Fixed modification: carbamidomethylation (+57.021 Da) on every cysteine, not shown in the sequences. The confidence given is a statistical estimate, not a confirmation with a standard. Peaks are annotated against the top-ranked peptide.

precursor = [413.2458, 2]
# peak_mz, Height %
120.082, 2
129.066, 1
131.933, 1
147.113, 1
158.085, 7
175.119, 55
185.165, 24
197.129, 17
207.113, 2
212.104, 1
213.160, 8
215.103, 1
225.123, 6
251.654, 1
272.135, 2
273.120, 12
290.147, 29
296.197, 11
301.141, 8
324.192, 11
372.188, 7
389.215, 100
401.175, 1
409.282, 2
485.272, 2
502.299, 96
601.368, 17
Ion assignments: [(175.119, "y(1) +R"), (290.147, "y(2) +D"), (389.215, "y(3) +V"), (502.299, "y(4) +I"), (251.654, "y(4)++"), (601.368, "y(5) +V"), (225.123, "b(2) +[Gln->pyro-Glu]-QL"), (324.192, "b(3) +V"), (272.135, "y(2)-H2O"), (273.120, "y(2)-NH3"), (372.188, "y(3)-NH3"), (485.272, "y(4)-NH3"), (207.113, "b(2)-H2O"), (197.129, "a(2)"), (296.197, "a(3)"), (185.165, "int LV-CO"), (213.160, "int LV"), (215.103, "int VD")]
Assignment: [Gln->pyro-Glu]-QLVIVDR
Match confidence: near certain, 99%
Modified residues: cyclisation to pyroglutamate on the N-terminus | Bonds covered: 5 of 6 | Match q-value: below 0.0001

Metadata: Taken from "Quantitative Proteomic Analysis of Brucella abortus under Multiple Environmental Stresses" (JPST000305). Biological source: Brucella abortus. Conditions of this sample: strain: 104-M; material: cells. The proteins underwent trypsin digestion. Mass spectrometer: Q Exactive.